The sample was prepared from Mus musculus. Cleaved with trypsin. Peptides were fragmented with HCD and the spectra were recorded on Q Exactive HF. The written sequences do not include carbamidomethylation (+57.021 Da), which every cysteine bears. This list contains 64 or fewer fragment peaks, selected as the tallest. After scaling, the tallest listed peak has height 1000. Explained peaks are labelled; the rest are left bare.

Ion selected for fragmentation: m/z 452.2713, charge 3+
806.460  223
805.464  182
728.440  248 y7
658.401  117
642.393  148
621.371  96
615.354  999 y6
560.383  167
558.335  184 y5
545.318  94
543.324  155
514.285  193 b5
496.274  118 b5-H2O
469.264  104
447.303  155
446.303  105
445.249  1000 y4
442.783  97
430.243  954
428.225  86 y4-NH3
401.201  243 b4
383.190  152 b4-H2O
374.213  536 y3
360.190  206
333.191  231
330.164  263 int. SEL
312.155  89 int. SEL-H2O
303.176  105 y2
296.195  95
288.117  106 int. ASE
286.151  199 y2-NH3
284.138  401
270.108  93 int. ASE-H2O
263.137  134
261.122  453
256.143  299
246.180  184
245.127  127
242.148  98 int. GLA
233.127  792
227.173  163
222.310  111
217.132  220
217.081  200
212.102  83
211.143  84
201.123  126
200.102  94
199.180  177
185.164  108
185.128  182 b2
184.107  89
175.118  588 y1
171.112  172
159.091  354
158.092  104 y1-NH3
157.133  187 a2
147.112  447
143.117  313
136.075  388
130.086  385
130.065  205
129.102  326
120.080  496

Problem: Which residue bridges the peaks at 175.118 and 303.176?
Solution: Gap of 128.058 observed, consistent with residue mass 128.059 for glutamine (Q).

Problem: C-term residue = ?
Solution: Arginine, R.

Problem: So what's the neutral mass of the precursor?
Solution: 1353.792 Da, which is the difference m/z − 1.00728 multiplied by 3.

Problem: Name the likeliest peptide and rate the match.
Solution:
  LASELLLGLAAQR | almost certain

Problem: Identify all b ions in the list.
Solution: b2, b4 and b5.

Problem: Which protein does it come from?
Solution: HECT-type E3 ubiquitin transferase (Herc1, E9PZP8), residues 246 to 258.

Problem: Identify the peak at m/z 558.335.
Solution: m/z 558.335: y5, the last 5 residues (LAAQR), charge 1+.

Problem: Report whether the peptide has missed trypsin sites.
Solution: The peptide contains none.